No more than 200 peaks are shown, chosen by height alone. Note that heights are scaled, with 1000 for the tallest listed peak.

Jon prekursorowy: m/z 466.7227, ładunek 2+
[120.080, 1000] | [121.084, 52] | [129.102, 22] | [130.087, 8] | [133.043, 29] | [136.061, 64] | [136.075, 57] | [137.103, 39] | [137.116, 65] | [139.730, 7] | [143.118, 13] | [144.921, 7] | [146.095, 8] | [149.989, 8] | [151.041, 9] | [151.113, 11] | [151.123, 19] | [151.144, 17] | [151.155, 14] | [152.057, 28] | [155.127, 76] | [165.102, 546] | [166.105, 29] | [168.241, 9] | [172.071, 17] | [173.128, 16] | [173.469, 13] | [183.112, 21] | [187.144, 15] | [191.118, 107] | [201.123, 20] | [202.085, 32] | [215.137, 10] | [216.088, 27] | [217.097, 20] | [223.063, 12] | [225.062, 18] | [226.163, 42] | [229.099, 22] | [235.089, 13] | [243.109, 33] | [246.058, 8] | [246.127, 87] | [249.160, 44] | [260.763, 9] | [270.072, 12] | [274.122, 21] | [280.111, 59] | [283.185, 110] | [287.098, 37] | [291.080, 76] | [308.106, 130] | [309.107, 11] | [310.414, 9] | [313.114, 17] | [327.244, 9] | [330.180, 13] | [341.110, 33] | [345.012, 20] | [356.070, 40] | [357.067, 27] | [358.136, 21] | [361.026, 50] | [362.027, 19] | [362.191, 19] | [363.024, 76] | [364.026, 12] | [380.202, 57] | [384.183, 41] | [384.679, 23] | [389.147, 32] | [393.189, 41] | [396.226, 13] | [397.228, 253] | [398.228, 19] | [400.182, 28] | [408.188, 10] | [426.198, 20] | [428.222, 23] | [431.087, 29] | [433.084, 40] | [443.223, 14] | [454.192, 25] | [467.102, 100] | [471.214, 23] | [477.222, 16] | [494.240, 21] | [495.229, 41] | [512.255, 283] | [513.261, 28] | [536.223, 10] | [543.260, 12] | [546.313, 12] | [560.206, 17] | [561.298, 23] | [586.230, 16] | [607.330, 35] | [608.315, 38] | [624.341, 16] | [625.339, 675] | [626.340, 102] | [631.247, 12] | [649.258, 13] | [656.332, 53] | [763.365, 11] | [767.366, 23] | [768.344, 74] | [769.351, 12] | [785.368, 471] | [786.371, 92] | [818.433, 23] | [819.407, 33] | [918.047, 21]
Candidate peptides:
1. FC[Carbamidomethyl]LDNGAK[Label:13C(6)15N(2)] - 99%
Molecular formula: C33[13C]6H61N9[15N]2O13S
Calculated mass: 931.4313 Da
Precursor error: -0.5 ppm
Explained intensity: 64%
Organism: Homo sapiens
Neutral mass: 931.431 Da
Annotated peaks:
120.080	F immonium
121.084	F immonium isotope
133.043	C(cam) immonium
137.116	y1-H2O
155.127	y1
172.071	internal-NG
226.163	y2
243.109	internal-NGA
246.127	internal-C[Carbamidomethyl]L-CO
274.122	internal-C[Carbamidomethyl]L
280.111	a2
283.185	y3
287.098	internal-DNG
308.106	b2
309.107	b2 isotope
358.136	internal-DNGA
380.202	y4-NH3
384.183	y7-H2O^2+
384.679	y7-NH3^2+
389.147	internal-C[Carbamidomethyl]LD
393.189	y7^2+
397.228	y4
398.228	y4 isotope
400.182	internal-LDNG
494.240	y5-H2O
495.229	y5-NH3
512.255	y5
513.261	y5 isotope
607.330	y6-H2O
608.315	y6-NH3
625.339	y6
626.340	y6 isotope
767.366	y7-H2O
768.344	y7-NH3
769.351	y7-NH3 isotope
785.368	y7
786.371	y7 isotope

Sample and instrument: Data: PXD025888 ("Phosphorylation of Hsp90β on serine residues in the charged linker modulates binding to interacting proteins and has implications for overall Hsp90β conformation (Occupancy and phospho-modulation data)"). In terms of species, the sample is from Homo sapiens. Instrument of acquisition: Orbitrap Fusion.